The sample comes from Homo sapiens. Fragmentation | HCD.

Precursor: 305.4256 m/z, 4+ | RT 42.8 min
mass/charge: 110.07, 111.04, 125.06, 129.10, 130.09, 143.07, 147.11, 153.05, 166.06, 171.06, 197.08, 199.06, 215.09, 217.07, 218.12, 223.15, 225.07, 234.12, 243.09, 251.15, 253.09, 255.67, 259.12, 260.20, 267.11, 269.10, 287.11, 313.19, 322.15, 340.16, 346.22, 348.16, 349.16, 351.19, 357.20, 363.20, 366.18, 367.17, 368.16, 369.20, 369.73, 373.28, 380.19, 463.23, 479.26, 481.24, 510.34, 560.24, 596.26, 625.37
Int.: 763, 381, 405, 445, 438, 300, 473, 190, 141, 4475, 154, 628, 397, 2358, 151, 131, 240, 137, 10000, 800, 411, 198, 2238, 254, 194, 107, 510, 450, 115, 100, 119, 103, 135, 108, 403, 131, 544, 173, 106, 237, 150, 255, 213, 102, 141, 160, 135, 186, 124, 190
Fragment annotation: 110.07 is Imm-H, 129.10 is y1-H2O, 130.09 is y1-NH3, 147.11 is y1, 223.15 is a2, 251.15 is b2, 255.67 is y4++, 260.20 is y2, 313.19 is y5++, 369.20 is y9+++, 369.73 is y6++, 373.28 is y3, 380.19 is b3, 463.23 is b4-H2O, 481.24 is b4, 510.34 is y4, 625.37 is y5
Shortlist:
* LHETLDHLIK (prob. 99%)
Modifications: none; Chemical formula: C55H91N15O16; Calculated mass: 1217.6768 Da; Cleavages seen: 9 of 9; From protein: Vacuolar protein sorting-associated protein 45 (VPS45, Q9NRW7); Residues: 470-479; Organism: Homo sapiens; Precursor neutral mass: 1217.673 Da